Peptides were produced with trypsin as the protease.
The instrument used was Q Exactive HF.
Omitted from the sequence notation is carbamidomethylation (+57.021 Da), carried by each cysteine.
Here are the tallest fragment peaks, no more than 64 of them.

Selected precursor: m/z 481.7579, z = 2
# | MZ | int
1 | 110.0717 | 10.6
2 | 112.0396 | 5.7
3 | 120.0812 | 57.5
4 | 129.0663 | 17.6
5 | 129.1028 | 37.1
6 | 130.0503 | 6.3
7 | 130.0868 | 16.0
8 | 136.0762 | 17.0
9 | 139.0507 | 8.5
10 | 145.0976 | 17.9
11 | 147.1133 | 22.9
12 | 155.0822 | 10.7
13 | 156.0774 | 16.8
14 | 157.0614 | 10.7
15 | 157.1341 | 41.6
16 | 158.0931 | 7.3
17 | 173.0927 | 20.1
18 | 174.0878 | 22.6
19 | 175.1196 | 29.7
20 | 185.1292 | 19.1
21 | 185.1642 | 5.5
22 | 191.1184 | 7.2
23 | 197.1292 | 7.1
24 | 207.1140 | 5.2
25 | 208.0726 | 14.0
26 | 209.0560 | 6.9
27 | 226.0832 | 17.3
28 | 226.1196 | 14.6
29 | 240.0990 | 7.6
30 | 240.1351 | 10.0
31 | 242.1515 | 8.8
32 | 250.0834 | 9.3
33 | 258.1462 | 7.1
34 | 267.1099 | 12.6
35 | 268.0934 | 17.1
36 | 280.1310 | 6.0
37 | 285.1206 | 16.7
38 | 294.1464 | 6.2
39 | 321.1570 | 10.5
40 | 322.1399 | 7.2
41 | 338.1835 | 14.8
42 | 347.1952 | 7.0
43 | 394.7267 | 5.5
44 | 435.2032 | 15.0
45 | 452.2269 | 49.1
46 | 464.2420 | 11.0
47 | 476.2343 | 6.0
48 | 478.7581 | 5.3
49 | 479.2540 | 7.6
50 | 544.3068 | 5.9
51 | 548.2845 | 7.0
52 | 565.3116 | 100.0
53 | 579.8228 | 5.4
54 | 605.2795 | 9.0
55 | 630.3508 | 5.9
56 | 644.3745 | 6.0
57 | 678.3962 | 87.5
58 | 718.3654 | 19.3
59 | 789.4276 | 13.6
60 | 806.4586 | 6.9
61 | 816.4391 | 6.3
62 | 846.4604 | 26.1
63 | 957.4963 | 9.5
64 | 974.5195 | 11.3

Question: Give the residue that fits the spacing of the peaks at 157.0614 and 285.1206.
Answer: The residue matching the gap of 128.0592 is glutamine (Q), residue mass 128.0586.

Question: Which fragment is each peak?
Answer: 129.0663: a1; 136.0762: Imm-Y; 157.0614: b1; 158.0931: y1-NH3; 175.1196: y1; 242.1515: internal QL; 267.1099: b2-H2O; 268.0934: b2-NH3; 285.1206: b2; 321.1570: y2-NH3; 338.1835: y2; 435.2032: y3-NH3; 452.2269: y3; 548.2845: y4-NH3; 565.3116: y4; 678.3962: y5; 789.4276: y6-NH3; 806.4586: y6

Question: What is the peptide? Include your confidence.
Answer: [Acetyl]-NQLLNYR
Confidence in the match: 0.90

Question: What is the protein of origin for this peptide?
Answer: Laminin subunit alpha-3 (LAMA3, Q16787), residues 1872 to 1878.

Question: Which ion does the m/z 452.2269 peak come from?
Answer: m/z 452.2269 is identified as y3, representing the last 3 residues (NYR), charge 1+.

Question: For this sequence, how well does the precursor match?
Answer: A theoretical m/z of 481.7563 puts the error at +3.2 ppm.

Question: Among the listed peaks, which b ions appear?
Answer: b1 and b2.